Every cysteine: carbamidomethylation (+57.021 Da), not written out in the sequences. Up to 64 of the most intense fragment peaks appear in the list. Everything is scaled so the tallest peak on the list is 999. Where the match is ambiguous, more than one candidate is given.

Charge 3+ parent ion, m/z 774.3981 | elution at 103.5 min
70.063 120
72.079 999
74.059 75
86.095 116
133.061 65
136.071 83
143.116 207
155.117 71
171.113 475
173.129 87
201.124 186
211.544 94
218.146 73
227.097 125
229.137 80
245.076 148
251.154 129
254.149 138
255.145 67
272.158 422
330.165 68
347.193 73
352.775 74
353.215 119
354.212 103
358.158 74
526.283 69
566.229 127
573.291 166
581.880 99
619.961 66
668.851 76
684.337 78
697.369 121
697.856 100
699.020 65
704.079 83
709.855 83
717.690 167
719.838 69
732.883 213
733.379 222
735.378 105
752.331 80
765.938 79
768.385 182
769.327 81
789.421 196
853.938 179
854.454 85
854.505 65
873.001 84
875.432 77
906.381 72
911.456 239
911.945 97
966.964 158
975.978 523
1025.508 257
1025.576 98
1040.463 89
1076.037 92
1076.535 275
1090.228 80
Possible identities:
1. VATVEDELAGWVHLDLPEAEK (0.99)
PTMs: none
Elemental formula: C104H161N25O35
Protein's organism: Haloferax mediterranei
Specificity: one end was not made by the enzyme
Marked peaks: 72.079 is immonium V; 975.978 is y17(2+); 171.113 is b2; 272.158 is b3; 1025.508 is y18(2+); 911.456 is y16(2+); 733.379 is y13(2+) isotope; 732.883 is y13(2+); 143.116 is a2; 789.421 is y14(2+); 201.124 is internal TV; 768.385 is parent-H2O(3+); 853.938 is y15(2+); 717.690 is y19(3+); 573.291 is y5; 966.964 is y17-H2O(2+); 245.076 is internal ED; 254.149 is b3-H2O; 697.369 is y12(2+); 70.063 is immonium P; 353.215 is b4-H2O; 86.095 is immonium L/I; 1076.037 is y19(2+); 173.129 is internal TV-CO; 668.851 is y11(2+); 74.059 is y1(2+); 347.193 is y3; 526.283 is y9(2+); 330.165 is y3-NH3

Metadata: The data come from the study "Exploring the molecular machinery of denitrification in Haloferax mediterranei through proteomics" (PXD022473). This sample is of Haloferax mediterranei ATCC 33500 origin. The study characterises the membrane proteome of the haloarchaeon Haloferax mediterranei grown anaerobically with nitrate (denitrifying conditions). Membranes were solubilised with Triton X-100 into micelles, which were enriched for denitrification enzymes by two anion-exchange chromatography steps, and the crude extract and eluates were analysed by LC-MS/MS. Recorded for this sample: strain: R-4 (ATCC 33500); material: membrane fraction (detergent micelles); genotype: wild type; treatment: anaerobic with 50 mM nitrate (denitrifying); time: 6 days anaerobic incubation; medium: 20% salt water with 0.5% yeast extract; extract: Triton X-100 solubilised membrane proteins; method: reversed-phase peptide LC, positive ESI QTOF, Auto MS/MS. The digesting enzyme was trypsin. Ions fragmented via CID.